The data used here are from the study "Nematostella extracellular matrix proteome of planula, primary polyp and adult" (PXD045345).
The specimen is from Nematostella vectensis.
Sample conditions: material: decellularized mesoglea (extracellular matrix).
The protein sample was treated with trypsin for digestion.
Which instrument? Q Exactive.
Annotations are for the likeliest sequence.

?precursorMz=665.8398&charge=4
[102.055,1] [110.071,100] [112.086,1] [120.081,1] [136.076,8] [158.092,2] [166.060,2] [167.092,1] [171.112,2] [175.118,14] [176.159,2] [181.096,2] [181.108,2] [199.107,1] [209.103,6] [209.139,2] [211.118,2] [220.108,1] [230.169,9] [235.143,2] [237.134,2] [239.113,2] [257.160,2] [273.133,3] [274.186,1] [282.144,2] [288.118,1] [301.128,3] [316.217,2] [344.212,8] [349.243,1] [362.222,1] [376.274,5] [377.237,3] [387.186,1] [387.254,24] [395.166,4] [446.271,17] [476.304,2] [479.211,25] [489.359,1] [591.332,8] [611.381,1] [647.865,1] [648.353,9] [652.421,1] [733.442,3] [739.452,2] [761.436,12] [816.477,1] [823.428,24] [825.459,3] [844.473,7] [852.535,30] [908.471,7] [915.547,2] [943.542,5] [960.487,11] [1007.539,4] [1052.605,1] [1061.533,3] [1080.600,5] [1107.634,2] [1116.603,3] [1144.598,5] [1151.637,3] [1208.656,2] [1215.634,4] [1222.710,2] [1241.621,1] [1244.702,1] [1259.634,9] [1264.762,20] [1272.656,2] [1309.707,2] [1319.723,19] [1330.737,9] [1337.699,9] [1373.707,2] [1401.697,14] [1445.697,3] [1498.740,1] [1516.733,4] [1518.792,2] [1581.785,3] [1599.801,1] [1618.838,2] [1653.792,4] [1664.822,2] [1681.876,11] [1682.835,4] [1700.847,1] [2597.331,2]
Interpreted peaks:
immonium E	102.055
immonium H	110.071
immonium R-NH3	112.086
immonium F	120.081
immonium Y	136.076
y1-NH3	158.092
GL internal	171.112
y1	175.118
PT-H2O internal	181.096
HA-CO internal	181.108
PT internal	199.107
HA internal	209.103
VH-CO internal	209.139
TH-CO internal	211.118
whole tag	230.169
VH internal	237.134
TH internal	239.113
y2-NH3	257.160
HY-CO internal	273.133
y2	274.186
DTA internal	288.118
HY internal	301.128
a1	349.243
b1	377.237
VDTA internal	387.186
HAGE internal	395.166
y4	446.271
b2	476.304
YVDT internal	479.211
b3	591.332
b4	648.353
a5	733.442
b5	761.436
y7	823.428
b6-CH4SO	844.473
b6	908.471
b7-CH4SO	943.542
y8	960.487
b7	1007.539
y9	1061.533
b8-CH4SO	1080.600
a8	1116.603
b8	1144.598
b9-CH4SO	1151.637
b10-CH4SO	1208.656
b9	1215.634
y11-H2O	1241.621
y11	1259.634
b10	1272.656
b11-CH4SO	1337.699
a11	1373.707
b11	1401.697
y13	1445.697
b12	1498.740
y14	1516.733
b13-H2O	1581.785
b13	1599.801
y15	1653.792
b14-H2O	1682.835
b14	1700.847
Possible identities:
- (tmt)-FVDGLM(ox)VHAGEPTTHYVDTAVR (very high, 99%)
Elemental formula: C115[13C]4H183N30[15N]O36S
Error: +1.3 ppm
Matched intensity: 70%
Bonds covered: 18 of 21
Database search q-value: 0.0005
Protein: 40S ribosomal protein S3 (NEMVEDRAFT_v1g158071, A7RFX1)
Location: 152-173
Taxon: Nematostella vectensis
Precursor neutral mass: 2659.330 Da